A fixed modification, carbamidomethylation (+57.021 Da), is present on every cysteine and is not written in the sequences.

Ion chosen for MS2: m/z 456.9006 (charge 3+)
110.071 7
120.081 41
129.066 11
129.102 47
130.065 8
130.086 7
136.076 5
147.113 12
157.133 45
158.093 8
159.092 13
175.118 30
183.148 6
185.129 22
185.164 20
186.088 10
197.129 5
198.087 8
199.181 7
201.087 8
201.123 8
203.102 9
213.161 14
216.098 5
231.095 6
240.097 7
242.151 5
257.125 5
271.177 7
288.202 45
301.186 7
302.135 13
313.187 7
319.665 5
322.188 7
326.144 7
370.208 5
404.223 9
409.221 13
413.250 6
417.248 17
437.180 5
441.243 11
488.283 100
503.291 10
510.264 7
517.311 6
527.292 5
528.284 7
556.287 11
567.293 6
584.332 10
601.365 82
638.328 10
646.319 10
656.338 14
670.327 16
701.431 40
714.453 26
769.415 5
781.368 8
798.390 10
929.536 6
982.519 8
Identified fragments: y1 +R 175.12 | y2 +F 322.19 | y3 +S 409.22 | y4 +F 556.29 | y5 +N 670.33 | y6 +Q 798.39 | y8 +AI 982.52 | y11²⁺ +VTE 656.34 | y1-NH3 158.09 | y6-NH3 781.37 | a2 129.10 | internal-TEA 302.14 | Imm-F 120.08
Plausible peptides:
1) GVTEAIQNFSFR | secure, 99%
PTMs: none | Monoisotopic mass: 1367.6834 Da | Precursor error: -2.5 ppm | Share of listed intensity explained: 24% | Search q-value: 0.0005 | Order not shown by the fragments: V2-E4, A5-I6
Another precursor seems to contribute: ALQGASQIIAEIR/3 at m/z 457.26, with b2 185.13 | y2 288.20 | b3 313.19 | b4 370.21 | y3 417.25 | b5 441.24 | y4 488.28 | y5 601.37 | y6 714.45 | b8 769.42 | y8 929.54

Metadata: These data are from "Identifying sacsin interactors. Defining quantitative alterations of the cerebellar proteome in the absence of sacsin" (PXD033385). The study's record names Homo sapiens and Mus musculus. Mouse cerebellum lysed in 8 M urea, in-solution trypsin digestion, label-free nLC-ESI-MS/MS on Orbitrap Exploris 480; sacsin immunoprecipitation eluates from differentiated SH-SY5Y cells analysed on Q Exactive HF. Conditions of this sample: strain: C57BL/6; material: cerebellum; genotype: wild type; extract: whole tissue lysate (8 M urea); method: Orbitrap Exploris 480. For digestion, trypsin was used. Peptide fragmentation: HCD.